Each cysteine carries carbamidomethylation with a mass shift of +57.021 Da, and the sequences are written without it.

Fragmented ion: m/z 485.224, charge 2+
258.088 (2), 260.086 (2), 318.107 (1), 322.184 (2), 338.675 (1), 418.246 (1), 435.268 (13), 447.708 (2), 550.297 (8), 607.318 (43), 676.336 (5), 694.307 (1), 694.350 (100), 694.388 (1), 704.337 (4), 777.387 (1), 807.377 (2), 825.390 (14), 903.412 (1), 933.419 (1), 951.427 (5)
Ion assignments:
| m/z | ion |
|---|---|
| 694.350 | y6 |
| 676.336 | y6-H2O |
| 258.088 | b3-H2O |
| 447.708 | y8-H2O²⁺ |
| 338.675 | y6-H2O²⁺ |
Likeliest peptide: GMSGLDAYR
ID confidence: low, 40%
Next best: GSMGLDAYR (very low, 20%)
The order of two neighbouring residues is in doubt.

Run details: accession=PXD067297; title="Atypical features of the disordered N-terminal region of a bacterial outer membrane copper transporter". Source organism: Caulobacter vibrioides NA1000. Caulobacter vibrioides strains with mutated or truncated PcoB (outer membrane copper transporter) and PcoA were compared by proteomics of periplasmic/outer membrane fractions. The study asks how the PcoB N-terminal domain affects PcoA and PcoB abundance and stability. Sample conditions: strain: NA1000; medium: PYE. Peptides were produced with trypsin as the protease. Acquisition was done on timsTOF Pro.